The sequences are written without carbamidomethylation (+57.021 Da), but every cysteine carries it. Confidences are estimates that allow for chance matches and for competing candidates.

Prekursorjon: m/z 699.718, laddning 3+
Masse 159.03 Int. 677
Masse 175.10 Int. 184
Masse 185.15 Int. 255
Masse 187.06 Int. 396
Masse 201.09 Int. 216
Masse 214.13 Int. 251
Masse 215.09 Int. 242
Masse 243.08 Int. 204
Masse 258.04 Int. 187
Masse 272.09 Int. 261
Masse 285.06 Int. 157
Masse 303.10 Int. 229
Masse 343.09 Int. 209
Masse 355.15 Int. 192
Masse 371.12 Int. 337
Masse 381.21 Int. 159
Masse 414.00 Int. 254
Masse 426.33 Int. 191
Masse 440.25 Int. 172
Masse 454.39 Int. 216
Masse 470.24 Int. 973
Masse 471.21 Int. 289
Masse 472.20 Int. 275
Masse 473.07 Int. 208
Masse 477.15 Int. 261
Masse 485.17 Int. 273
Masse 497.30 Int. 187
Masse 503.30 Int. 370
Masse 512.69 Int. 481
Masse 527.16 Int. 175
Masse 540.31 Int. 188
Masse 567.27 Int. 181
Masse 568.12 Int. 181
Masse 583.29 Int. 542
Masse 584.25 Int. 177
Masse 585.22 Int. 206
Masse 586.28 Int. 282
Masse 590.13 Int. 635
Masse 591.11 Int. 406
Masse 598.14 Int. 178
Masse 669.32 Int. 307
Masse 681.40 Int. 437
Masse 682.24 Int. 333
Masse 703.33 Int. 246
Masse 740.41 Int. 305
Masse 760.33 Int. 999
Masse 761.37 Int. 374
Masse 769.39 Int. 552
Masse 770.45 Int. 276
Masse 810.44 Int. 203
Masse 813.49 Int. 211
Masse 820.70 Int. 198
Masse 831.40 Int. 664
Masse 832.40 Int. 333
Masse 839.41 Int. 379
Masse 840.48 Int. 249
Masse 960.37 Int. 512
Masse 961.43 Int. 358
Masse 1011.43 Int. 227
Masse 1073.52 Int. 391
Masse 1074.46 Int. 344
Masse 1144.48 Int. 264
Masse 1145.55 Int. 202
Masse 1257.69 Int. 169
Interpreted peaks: y1 +R = 175.10, y2 +Q = 303.10, y4 +AE = 503.30, y5 +S = 590.13, y6 +L = 703.33, y7 +G = 760.33, y8 +A = 831.40, y9 +E = 960.37, y10 +L = 1073.52, y11 +A = 1144.48, y12 +L = 1257.69, b3 +AAA = 214.13, b4 +E = 343.09, b6 +AA = 485.17, b7 +L = 598.14, b8 +A = 669.32, b9 +A = 740.41, b10 +V = 839.41, b12++ +LA = 512.69, y2-H2O = 285.06, y7 isotope = 761.37, y8 isotope = 832.40, b10 isotope = 840.48, y9 isotope = 961.43, y11 isotope = 1145.55
Leading candidate: AAAEAALAAVLALEAGLSAEQR with an M+1 precursor
Match probability: 0.90
Also possible: none close
Monoisotopic mass: 2095.1273 Da; Bond coverage: 17 of 21; Order not fixed by the main ion series: A19-E20

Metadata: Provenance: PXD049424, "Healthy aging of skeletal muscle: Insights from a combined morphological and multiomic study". In terms of species, the sample is from Homo sapiens. Sample conditions: material: skeletal muscle biopsy; clinical group: healthy (no neuromuscular disorder); extract: whole tissue protein lysate, tryptic digest. Protease used: trypsin. Instrument: Orbitrap Fusion Lumos (fragmentation by HCD). Low-resolution MS/MS; allow 0.5 m/z on fragment masses.